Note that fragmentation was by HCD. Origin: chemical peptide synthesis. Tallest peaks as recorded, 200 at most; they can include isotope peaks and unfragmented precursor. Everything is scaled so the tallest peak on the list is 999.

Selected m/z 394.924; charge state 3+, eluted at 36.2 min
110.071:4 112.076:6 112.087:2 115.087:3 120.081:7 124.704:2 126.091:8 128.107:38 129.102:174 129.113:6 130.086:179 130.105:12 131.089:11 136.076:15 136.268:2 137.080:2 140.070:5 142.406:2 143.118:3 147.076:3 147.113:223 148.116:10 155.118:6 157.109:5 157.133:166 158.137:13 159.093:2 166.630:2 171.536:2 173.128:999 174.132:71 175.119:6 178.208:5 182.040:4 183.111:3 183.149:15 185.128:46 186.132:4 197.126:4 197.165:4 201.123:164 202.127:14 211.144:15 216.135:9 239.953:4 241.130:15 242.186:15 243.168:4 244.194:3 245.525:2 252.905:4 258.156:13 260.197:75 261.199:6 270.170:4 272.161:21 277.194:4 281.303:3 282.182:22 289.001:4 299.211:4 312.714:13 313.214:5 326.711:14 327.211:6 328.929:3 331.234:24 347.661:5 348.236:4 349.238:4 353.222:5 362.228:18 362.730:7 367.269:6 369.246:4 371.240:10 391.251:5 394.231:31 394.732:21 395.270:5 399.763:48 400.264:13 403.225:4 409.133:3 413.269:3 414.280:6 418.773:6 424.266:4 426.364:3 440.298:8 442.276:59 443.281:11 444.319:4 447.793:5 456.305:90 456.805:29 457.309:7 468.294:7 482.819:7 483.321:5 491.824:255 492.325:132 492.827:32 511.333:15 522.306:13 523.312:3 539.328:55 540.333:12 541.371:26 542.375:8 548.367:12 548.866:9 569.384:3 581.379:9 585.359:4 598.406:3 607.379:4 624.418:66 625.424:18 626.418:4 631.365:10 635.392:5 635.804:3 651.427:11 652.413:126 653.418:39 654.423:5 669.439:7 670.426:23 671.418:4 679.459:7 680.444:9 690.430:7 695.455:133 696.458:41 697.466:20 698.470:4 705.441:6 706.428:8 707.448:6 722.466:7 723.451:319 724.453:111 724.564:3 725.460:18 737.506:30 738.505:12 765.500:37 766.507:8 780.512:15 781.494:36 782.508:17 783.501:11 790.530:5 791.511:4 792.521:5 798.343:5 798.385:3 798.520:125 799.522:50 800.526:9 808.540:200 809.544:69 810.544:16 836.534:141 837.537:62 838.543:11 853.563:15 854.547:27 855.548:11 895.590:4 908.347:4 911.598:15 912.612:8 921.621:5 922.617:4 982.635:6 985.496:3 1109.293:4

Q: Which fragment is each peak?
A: imm(R-NH3) 112.087, y1-H2O 129.102, imm(R) 129.113, y1-NH3 130.086, y1-H2O isotope 130.105, y1-NH3 isotope 131.089, y1 147.113, y1 isotope 148.116, internal LA-CO 157.133, internal LA-CO isotope 158.137, a2 173.128, a2 isotope 174.132, b2-H2O 183.111, internal PL-CO 183.149, internal LA 185.128, internal LA isotope 186.132, b2 201.123, b2 isotope 202.127, internal PL 211.144, y2-H2O 242.186, y2-NH3 243.168, internal TR 258.156, y2 260.197, y2 isotope 261.199, b3 272.161, internal PLA 282.182, y3 331.234, internal ITR 371.240, y7-NH3++ 391.251, y7++ 399.763, y7++ isotope 400.264, internal AITR 442.276, internal AITR isotope 443.281, y4 444.319, y8-NH3++ 447.793, y8++ 456.305, y8++ isotope 456.805, y8++ 2nd isotope 457.309, internal ITRP 468.294, y9-H2O++ 482.819, y9-H2O++ isotope 483.321, y9++ 491.824, y9++ isotope 492.325, y9++ 2nd isotope 492.827, y5 541.371, y5 isotope 542.375, y10++ 548.367, y10++ isotope 548.866, y6-NH3 680.444, y7-H2O 780.512, y7-NH3 781.494, y7 798.520, y7 isotope 799.522, y7 2nd isotope 800.526, y8 911.598, y9 982.635

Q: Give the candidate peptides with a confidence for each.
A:
1) SLAITRPLALK (secure)

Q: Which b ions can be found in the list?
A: b2 and b3.

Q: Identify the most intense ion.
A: The ion a2 accounts for m/z 173.128: the first 2 residues (SL), charge 1+, minus CO.